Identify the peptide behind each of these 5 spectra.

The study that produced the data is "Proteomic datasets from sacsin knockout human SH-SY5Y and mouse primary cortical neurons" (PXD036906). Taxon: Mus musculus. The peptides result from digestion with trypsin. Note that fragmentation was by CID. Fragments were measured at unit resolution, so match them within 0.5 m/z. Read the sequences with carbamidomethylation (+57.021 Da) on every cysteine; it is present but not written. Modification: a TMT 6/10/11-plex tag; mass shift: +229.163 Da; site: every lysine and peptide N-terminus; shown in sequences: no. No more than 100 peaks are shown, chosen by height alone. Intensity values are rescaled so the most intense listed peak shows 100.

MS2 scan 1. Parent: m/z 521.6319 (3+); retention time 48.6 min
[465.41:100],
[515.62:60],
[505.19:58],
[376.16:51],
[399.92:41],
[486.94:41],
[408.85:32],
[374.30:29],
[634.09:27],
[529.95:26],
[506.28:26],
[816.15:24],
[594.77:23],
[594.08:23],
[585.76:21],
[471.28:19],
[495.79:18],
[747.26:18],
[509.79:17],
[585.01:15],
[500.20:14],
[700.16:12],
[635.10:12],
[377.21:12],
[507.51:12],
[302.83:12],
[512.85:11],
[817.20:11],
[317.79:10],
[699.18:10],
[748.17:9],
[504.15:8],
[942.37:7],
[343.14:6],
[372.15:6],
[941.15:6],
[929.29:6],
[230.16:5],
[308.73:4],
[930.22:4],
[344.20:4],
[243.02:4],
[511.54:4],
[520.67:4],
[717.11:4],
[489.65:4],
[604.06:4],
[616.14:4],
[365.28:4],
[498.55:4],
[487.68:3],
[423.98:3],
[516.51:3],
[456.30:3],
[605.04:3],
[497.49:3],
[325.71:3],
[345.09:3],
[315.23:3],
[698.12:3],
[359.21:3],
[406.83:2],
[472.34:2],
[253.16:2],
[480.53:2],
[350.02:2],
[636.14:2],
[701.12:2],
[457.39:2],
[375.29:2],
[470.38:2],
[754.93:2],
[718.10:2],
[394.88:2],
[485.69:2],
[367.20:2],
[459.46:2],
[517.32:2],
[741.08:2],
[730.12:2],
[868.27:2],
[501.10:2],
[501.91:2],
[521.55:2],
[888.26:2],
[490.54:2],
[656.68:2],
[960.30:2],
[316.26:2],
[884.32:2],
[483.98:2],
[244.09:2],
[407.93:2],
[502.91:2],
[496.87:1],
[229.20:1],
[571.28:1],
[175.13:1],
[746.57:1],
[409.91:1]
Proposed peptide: SNGQTVIEEK
ID confidence: 0.95
Other candidates: none
Modified residues: only the fixed ones
Precursor mass error: +1.4 ppm
Intensity explained: 57%
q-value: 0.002
Neutral mass: 1561.874 Da
Fragment matches: 317.79 y3++; 374.30 y4++; 376.16 y1; 377.21 y1 iso1; 408.85 b6++; 465.41 b7++; 505.19 y2; 506.28 y2 iso1; 515.62 prec-H2O+++; 529.95 b8++ or y7-NH3++; 594.77 b9++; 616.14 b4; 634.09 y3; 635.10 y3 iso1; 699.18 b5-H2O; 700.16 b5-NH3; 701.12 b5-NH3 iso1; 747.26 y4; 748.17 y4 iso1; 816.15 b6; 817.20 b6 iso1; 929.29 b7; 930.22 b7 iso1

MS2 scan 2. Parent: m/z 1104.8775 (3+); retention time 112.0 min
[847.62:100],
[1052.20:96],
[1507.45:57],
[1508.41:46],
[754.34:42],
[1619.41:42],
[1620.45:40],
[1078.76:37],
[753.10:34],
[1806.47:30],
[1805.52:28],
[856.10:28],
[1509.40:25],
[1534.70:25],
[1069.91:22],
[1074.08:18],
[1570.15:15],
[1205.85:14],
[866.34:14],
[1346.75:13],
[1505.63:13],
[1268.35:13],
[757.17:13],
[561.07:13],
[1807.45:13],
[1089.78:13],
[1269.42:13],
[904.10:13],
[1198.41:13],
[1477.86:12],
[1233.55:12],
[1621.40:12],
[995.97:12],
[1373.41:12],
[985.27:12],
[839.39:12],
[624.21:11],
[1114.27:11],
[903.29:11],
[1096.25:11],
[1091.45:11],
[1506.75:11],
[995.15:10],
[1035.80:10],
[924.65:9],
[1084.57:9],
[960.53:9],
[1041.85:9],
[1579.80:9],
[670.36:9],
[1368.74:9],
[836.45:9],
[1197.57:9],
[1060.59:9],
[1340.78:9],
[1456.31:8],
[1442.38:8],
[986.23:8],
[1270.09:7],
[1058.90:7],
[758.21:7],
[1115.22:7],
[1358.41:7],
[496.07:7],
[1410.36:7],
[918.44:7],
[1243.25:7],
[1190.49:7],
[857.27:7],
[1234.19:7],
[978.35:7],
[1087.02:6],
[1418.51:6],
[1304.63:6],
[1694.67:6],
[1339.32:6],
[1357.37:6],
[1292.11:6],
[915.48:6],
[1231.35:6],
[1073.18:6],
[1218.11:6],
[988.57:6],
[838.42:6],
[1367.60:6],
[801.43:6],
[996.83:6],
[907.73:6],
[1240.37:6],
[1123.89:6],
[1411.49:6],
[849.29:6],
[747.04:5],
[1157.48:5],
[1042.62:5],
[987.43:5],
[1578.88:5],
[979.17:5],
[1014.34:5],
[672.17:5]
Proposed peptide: APYPVVEEENFDWPAACIELEQHLAR
ID confidence: 0.99
Other candidates: none
Modified residues: only the fixed ones
Precursor mass error: -0.5 ppm
Intensity explained: 48%
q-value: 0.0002
Neutral mass: 3311.611 Da
Fragment matches: 496.07 y4; 561.07 b3; 624.21 y5; 753.10 y6; 754.34 y13++; 757.17 b5; 758.21 b5 iso1; 847.62 y14++; 849.29 y7-NH3; 856.10 b6; 857.27 b6 iso1; 866.34 y7; 903.29 b13++; 985.27 b7; 986.23 b7 iso1; 995.15 y8; 1035.80 y17++; 1096.25 b8-H2O; 1114.27 b8; 1115.22 b8 iso1; 1243.25 b9; 1268.35 y10; 1269.42 y10 iso1; 1357.37 b10; 1410.36 y12; 1411.49 y12 iso1; 1477.86 b23++; 1507.45 y13; 1508.41 y13 iso1; 1619.41 b12; 1620.45 b12 iso1; 1805.52 b13; 1806.47 b13 iso1

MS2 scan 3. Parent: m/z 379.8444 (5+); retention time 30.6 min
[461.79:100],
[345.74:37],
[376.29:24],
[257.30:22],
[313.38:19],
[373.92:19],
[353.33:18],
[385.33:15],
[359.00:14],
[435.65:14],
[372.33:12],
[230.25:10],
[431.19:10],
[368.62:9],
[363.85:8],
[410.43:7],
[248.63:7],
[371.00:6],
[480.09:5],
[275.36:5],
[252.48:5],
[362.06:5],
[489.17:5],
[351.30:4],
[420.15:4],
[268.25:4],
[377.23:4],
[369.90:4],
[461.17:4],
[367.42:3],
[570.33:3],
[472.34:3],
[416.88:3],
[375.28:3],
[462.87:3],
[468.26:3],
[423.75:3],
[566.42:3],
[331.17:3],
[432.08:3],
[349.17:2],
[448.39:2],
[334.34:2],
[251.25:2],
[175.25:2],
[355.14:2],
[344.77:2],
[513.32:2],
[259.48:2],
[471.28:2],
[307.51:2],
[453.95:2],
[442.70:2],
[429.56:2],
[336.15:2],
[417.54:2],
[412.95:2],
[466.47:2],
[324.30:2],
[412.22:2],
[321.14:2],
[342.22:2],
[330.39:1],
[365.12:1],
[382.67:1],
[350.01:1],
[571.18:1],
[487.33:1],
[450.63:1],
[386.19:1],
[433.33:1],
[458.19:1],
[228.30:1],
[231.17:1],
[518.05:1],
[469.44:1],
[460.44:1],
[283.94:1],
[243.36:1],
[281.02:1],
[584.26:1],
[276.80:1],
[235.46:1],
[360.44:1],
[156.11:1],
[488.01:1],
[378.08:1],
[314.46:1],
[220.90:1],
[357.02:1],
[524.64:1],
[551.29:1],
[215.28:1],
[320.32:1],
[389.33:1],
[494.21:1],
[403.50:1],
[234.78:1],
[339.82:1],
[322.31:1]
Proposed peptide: KRPPPPPPGHK
ID confidence: 0.95
Other candidates: none
Modified residues: only the fixed ones
Precursor mass error: -0.9 ppm
Intensity explained: 42%
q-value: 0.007
Neutral mass: 1894.186 Da
Fragment matches: 257.30 y2++; 345.74 b5+++; 372.33 b2++; 376.29 y1; 377.23 y1 iso1; 431.19 y6++; 461.79 b9+++; 513.32 y2; 570.33 y3; 571.18 y3 iso1

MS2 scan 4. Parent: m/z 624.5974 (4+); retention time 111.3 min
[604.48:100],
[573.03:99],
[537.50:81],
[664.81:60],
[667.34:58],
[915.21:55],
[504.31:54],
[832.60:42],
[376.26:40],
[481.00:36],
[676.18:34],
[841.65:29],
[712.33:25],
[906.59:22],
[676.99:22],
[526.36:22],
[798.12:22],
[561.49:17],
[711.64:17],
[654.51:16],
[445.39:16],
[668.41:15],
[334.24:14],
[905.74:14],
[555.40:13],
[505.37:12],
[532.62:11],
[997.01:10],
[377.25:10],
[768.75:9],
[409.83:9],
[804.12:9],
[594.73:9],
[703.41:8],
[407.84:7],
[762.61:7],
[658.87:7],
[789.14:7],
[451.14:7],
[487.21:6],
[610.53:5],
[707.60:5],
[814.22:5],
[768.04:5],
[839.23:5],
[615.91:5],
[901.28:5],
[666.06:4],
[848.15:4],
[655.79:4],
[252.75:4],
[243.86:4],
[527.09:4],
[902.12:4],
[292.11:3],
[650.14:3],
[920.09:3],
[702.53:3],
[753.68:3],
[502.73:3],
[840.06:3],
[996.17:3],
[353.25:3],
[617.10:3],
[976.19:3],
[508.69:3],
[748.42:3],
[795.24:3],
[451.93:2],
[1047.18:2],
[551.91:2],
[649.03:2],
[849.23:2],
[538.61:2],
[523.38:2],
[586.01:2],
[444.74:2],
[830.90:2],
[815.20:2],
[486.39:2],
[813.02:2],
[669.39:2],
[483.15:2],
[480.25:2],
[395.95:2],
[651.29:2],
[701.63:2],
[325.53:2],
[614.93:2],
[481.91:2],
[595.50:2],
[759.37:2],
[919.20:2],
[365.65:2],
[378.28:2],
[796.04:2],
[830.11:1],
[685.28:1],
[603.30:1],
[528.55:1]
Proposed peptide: HAPGLIAALAYDTASFYQK
ID confidence: 0.99
Other candidates: none
Modified residues: only the fixed ones
Precursor mass error: -0.8 ppm
Intensity explained: 57%
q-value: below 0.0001
Neutral mass: 2494.360 Da
Fragment matches: 334.24 y3++; 376.26 y1; 377.25 y1 iso1; 409.83 b6++; 445.39 b7++; 481.00 b8++; 504.31 y2; 505.37 y2 iso1; 537.50 b9++; 573.03 b10++; 594.73 y8++; 654.51 b11++; 667.34 y3; 668.41 y3 iso1; 676.18 y9++; 711.64 y10++ or b12++; 768.75 y11++; 798.12 b14++; 804.12 y12++; 832.60 b15-H2O++; 841.65 b15++; 915.21 b16++; 997.01 b17++

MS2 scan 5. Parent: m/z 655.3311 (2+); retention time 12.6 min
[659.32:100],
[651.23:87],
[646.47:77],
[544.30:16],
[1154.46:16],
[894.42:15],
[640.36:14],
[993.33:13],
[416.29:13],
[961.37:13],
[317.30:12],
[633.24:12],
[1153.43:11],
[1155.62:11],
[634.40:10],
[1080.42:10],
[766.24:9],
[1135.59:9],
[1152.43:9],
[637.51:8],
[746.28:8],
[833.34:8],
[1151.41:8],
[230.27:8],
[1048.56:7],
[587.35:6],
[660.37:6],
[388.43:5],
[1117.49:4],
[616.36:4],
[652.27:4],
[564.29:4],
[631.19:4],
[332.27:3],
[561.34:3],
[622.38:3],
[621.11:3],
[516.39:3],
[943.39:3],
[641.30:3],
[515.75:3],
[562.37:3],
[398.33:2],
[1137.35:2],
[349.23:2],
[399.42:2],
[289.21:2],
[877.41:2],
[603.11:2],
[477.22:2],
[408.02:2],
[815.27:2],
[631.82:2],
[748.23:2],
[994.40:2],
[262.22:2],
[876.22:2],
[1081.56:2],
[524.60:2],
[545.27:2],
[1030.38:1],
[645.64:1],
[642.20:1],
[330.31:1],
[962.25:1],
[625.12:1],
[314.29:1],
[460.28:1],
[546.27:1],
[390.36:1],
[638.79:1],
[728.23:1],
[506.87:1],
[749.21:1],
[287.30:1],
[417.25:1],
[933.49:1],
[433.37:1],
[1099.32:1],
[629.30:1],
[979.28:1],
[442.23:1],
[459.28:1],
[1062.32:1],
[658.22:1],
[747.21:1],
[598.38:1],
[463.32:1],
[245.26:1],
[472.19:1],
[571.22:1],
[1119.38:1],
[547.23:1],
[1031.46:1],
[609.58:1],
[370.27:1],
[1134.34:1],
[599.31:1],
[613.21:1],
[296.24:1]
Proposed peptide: SVQDSSQSSR
ID confidence: 0.99
Other candidates: none
Modified residues: only the fixed ones
Precursor mass error: +0.3 ppm
Intensity explained: 69%
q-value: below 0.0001
Neutral mass: 1308.648 Da
Fragment matches: 289.21 a1; 317.30 b1; 349.23 y3; 388.43 a2; 398.33 b2-H2O; 416.29 b2; 417.25 b2 iso1; 516.39 a3; 544.30 b3; 545.27 b3 iso1; 564.29 y5; 631.19 a4; 633.24 y6-H2O; 646.47 prec-H2O++; 651.23 y6; 652.27 y6 iso1; 659.32 b4; 660.37 b4 iso1; 746.28 b5; 747.21 b5 iso1; 766.24 y7; 833.34 b6; 877.41 y8-NH3; 894.42 y8; 943.39 b7-H2O; 961.37 b7; 962.25 b7 iso1; 993.33 y9; 994.40 y9 iso1; 1048.56 b8; 1117.49 b9-H2O; 1135.59 b9